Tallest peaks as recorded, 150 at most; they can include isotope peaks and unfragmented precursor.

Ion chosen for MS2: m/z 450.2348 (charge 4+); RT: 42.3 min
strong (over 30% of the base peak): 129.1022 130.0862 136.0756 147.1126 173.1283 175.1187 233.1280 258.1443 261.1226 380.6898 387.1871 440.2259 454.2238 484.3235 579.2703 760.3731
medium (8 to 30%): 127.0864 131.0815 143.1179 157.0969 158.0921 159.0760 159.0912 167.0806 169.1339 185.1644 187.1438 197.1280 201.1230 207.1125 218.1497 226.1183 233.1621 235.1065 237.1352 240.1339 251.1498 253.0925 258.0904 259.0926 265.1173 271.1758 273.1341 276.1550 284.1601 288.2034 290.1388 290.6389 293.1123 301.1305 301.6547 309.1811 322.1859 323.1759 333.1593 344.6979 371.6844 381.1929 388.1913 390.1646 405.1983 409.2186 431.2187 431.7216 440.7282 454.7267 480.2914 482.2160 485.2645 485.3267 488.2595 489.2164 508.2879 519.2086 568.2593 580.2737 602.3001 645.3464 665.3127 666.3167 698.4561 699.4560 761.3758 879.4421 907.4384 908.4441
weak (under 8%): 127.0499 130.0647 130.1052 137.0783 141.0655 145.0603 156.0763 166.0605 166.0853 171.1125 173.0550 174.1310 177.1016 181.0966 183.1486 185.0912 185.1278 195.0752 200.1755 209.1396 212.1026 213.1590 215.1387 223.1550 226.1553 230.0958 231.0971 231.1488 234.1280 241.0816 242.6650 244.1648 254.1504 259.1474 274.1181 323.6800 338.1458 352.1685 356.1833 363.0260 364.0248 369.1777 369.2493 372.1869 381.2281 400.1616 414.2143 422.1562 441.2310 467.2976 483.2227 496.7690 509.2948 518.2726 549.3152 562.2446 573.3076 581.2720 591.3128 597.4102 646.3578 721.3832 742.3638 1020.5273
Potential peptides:
1) GTLHVHDFIIPYEEK | 99%
Formula: C84H124N20O24
Calculated mass: 1796.9097 Da
Error: +0.2 ppm
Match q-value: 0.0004
Residues the ladder does not order: G1-T2, L3-H4
Fragment assignments:
y1-H2O: 129.10
y1-NH3: 130.09
y1-H2O M+1: 130.11
a2: 131.08
immonium Y: 136.08
immonium Y M+1: 137.08
b2-H2O: 141.07
y1: 147.11
b2: 159.08
a3: 244.16
b3-H2O: 254.15
y2-H2O: 258.14
y2-H2O M+1: 259.15
y2: 276.16
b6++: 323.18
b6++ M+1: 323.68
y5++: 333.16
b7-H2O++: 371.68
b7-H2O++ M+1: 372.19
b7++: 380.69
b7++ M+1: 381.19
y3-H2O: 387.19
y3-H2O M+1: 388.19
int(PYE): 390.16
int(HDF): 400.16
y3: 405.20
b4: 409.22
int(YEE): 422.16
b8++: 454.22
b8++ M+1: 454.73
a5: 480.29
int(HVHD): 489.22
b5: 508.29
b5 M+1: 509.29
int(PYEE): 519.21
y4: 568.26
b6: 645.35
y5: 665.31
y5 M+1: 666.32
b7-H2O: 742.36
b7: 760.37
b7 M+1: 761.38
a8: 879.44
b8: 907.44
b8 M+1: 908.44
b9: 1020.53

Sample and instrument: Proteins were proteolysed with trypsin. Ion dissociation was performed by HCD.